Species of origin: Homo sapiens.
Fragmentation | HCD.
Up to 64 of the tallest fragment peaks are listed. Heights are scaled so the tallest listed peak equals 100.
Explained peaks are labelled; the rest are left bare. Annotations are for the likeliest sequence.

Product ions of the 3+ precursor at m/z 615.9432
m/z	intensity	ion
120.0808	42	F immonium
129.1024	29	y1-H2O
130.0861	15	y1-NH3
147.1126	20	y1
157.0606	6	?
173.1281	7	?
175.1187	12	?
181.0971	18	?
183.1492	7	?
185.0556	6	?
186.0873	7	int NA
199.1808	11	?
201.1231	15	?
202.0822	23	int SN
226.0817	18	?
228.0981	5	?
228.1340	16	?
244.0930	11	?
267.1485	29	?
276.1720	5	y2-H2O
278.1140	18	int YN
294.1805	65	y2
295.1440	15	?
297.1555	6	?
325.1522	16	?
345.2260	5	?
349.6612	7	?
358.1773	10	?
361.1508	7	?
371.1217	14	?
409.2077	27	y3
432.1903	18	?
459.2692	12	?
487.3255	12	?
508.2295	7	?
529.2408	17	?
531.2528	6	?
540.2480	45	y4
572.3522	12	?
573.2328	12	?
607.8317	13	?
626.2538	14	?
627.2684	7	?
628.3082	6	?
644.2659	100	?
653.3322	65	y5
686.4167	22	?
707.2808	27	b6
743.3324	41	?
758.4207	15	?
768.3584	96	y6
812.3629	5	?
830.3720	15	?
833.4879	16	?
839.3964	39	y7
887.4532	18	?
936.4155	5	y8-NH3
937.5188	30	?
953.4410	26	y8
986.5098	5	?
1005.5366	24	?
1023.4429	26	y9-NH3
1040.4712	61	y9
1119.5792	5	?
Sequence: NPM[+15.9949]YNAVSNADLMDFK (almost certain)
Modifications: oxidation on M3 | Molecular formula: C79H120N20O27S2 | Share of listed intensity explained: 49% | Source protein: Natriuretic peptides A (NPPA, P01160) | Residues: 26-41 | Taxon: Homo sapiens | Neutral mass: 1844.808 Da | Residues whose order the peaks leave open: N1-A6